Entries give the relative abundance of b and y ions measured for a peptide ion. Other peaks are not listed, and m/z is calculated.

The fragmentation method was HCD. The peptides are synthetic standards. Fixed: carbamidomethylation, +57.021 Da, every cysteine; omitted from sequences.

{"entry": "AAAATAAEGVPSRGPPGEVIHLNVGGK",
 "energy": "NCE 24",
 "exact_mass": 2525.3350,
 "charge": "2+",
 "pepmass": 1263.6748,
 "mzs": [457.241,474.267,587.351,714.342,724.410,813.410,837.494,935.518,970.503,1027.045,1035.558,1084.066,1121.601,1133.601,1153.596,1162.111,1210.617,1316.732,1590.787,1713.939,1802.940,1870.029],
 "intensities": [0.17,0.40,0.40,0.23,0.44,0.25,0.25,0.54,0.15,0.38,0.29,0.81,0.19,1.00,0.25,0.25,0.17,0.17,0.21,0.42,0.35,0.19],
 "ann": ["b6","y5","y6","b9","y7","b10","y8","y19(2+)","b21(2+)","b22(2+)","y21(2+)","b23(2+)","y23(2+)","b24(2+)","b13","b25(2+)","b14","y13","b18","y17","b20","y19"]}

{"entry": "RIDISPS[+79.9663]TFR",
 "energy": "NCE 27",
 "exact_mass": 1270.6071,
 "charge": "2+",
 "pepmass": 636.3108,
 "mzs": [175.119,270.192,322.187,385.219,423.235,498.303,585.336,687.286,774.318,887.402],
 "intensities": [0.92,0.07,0.09,1.00,0.35,0.20,0.51,0.09,0.08,0.19],
 "ann": ["y1","b2","y2","b3","y3","b4","b5","y5","y6","y7"]}

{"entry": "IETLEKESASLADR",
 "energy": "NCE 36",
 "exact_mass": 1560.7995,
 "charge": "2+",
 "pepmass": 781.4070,
 "mzs": [175.119,243.134,290.146,344.182,361.183,457.266,474.267,488.757,544.777,553.278,561.299,586.308,601.319,609.820,632.336,660.344,719.368,724.865,843.446,848.411,930.478,976.506,1088.547,1105.548,1218.632,1319.680,1448.723],
 "intensities": [0.51,0.81,0.05,0.66,0.09,0.06,0.05,0.20,0.03,0.05,0.18,0.03,0.04,0.06,0.21,0.23,0.83,0.09,0.07,1.00,0.03,0.88,0.08,0.74,0.22,0.19,0.01],
 "ann": ["y1","b2","y2","b3","y3","b4","y4","y9(2+)","b10(2+)","y10(2+)","y5","b5","b11(2+)","y11(2+)","y6","y12(2+)","y7","y13(2+)","b7","y8","b8","y9","b10","y10","y11","y12","y13"]}

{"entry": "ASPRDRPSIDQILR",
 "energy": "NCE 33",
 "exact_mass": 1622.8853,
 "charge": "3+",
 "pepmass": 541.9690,
 "mzs": [159.076,175.119,342.183,527.257,529.346,548.281,549.325,612.310,644.373,668.852,725.394,941.541],
 "intensities": [0.11,0.56,0.22,0.11,0.56,1.00,0.22,0.44,0.22,0.33,0.67,0.11],
 "ann": ["b2","y1","b6(2+)","b5","y4","b10(2+)","y9(2+)","b11(2+)","y5","b12(2+)","b13(2+)","y8"]}